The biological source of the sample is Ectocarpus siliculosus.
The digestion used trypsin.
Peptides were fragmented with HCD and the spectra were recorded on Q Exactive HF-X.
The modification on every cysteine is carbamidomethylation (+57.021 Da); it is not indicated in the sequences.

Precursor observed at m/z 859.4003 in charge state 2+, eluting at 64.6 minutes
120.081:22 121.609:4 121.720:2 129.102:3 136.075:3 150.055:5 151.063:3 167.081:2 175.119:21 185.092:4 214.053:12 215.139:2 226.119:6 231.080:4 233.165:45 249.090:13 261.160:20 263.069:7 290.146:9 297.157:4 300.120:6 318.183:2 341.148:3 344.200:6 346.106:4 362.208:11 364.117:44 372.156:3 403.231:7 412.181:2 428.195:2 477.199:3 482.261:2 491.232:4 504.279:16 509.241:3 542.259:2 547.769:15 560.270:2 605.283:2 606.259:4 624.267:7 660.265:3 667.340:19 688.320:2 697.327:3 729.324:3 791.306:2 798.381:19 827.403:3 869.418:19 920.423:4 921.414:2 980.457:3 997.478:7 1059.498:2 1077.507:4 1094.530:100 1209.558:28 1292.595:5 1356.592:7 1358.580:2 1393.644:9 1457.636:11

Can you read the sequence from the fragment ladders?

The neutral mass calculated from the precursor m/z 859.4003 and charge 2+ is 1716.786 Da.

y ladder as read from the C-terminus, with water plus a proton (19.018) as the base:
y1 175.119: +156.101 = R
y2 290.146: +115.027 = D
y3 403.231: +113.085 = L/I
y4 504.279: +101.048 = T
y5 667.340: +163.061 = Y
y6 798.381: +131.041 = M
y7 869.418: +71.037 = A
y8 997.478: +128.060 = Q
y9 1094.530: +97.052 = P
y10 1209.558: +115.028 = D
y11 1356.592: +147.034 = M(+15.99)
y12 1457.636: +101.044 = T
Final y -> MH+: 260.16 = maybe F + L/I; order not shown

b ions: N-terminus first, starting mass one proton (1.007):
b2 261.160: +260.153 = maybe F + L/I; order not shown
b3 362.208: +101.048 = T
b4 509.241: +147.033 = M(+15.99)
b5 624.267: +115.026 = D
b? 920.423: +296.156 = a gap that this step does not resolve

These singly charged ions give only part of the sequence: <260.153>TM(+15.99)DPQAMYTLDR. L = Leu or Ile.

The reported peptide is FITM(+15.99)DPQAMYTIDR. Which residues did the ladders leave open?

260.153: FI, 260.152 by calculation
Whole peptide: calculated 1716.785 Da, measured 1716.786.

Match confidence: firm, 99%
Peak identities: y1+ +R at 175.119; y2+ +D at 290.146; y3+ +I at 403.231; y4+ +T at 504.279; y5+ +Y at 667.340; y6+ +M at 798.381; y7+ +A at 869.418; y8+ +Q at 997.478; y9+ +P at 1094.530; y9++ at 547.769; y10+ +D at 1209.558; y10++ at 605.283; y11+ +M(+15.99) at 1356.592; y12+ +T at 1457.636; y12++ at 729.324; b2+ +FI at 261.160; b3+ +T at 362.208; b4+ +M(+15.99) at 509.241; b5+ +D at 624.267; b8+ +PQA at 920.423; y8-NH3+ at 980.457; y9-NH3+ at 1077.507; y11-CH4SO+ at 1292.595; y12-CH4SO+ at 1393.644; y12-CH4SO++ at 697.327; b3-H2O+ at 344.200; b4-H2O+ at 491.232; b5-CH4SO+ at 560.270; b5-H2O+ at 606.259; a2+ at 233.165; precursor-CH4SO++ at 827.403; int. IT at 215.139; int. PQ at 226.119; int. TM(+15.99)-H2O at 231.080; int. TM(+15.99) at 249.090; int. M(+15.99)D at 263.069; int. PQA at 297.157; int. DPQ at 341.148; int. TM(+15.99)D-H2O at 346.106; int. TM(+15.99)D at 364.117; int. DPQA at 412.181; int. PQAM at 428.195; int. ITM(+15.99)D at 477.199; F immonium at 120.081; Y immonium at 136.075